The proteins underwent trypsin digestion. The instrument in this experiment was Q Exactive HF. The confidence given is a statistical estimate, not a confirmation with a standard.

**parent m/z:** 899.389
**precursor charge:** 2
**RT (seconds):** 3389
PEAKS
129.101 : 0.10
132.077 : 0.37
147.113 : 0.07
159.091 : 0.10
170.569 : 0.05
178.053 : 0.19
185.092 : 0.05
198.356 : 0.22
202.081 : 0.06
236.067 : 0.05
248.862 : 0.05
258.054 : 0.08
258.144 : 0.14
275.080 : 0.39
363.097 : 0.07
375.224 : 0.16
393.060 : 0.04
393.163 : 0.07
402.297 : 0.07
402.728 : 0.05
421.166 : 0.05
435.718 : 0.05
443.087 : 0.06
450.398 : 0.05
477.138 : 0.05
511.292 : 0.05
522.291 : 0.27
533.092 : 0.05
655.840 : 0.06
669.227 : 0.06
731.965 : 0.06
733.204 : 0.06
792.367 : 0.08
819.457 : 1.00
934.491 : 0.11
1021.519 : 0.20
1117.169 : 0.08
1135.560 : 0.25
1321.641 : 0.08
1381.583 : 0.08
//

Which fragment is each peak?
147.113 → y1
375.224 → y3
522.291 → y4
819.457 → y7
934.491 → y8
1021.519 → y9
1135.560 → y10
1321.641 → y11
275.080 → b2
477.138 → b4
129.101 → y1-18
258.144 → y2-18
258.054 → b2-17
185.092 → internal PS
202.081 → internal NS
363.097 → internal C[Carbamidomethyl]SD
159.091 → immonium W

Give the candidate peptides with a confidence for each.
NC[Carbamidomethyl]SDWNSDPSLFVEK
Conf.: 99%

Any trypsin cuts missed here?
No.

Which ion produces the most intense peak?
The annotation at m/z 819.457 is y7, which stands for the last 7 residues (PSLFVEK), charge 1+.

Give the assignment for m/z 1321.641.
m/z 1321.641 is y11: the last 11 residues (WNSDPSLFVEK), charge 1+.